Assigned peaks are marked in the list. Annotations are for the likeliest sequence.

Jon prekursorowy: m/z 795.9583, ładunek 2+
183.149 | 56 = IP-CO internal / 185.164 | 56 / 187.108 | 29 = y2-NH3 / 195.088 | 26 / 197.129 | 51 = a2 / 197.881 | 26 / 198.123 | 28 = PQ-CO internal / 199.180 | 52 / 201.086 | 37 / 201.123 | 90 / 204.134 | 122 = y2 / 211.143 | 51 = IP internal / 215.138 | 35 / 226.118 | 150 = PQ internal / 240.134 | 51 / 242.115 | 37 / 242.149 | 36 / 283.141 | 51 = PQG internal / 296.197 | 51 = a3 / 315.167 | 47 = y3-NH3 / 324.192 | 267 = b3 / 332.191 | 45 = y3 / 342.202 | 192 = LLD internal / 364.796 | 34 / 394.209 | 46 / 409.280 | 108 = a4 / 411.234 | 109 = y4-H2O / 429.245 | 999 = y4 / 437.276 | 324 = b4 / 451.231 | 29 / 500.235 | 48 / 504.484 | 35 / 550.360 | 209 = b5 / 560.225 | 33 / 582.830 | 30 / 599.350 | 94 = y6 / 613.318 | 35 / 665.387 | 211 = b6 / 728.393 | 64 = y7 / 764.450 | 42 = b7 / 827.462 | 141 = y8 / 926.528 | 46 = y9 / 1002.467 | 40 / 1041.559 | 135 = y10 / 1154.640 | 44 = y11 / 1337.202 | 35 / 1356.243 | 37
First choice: (pyro)-ELVLLDVVEGIPQGK (0.75)

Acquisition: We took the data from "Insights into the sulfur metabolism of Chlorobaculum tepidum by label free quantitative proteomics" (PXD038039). The specimen is from Chlorobaculum tepidum TLS. Recorded for this sample: material: whole cell lysate; time: 20 hours post incubation. The digestion used trypsin. Note that fragmentation was by HCD.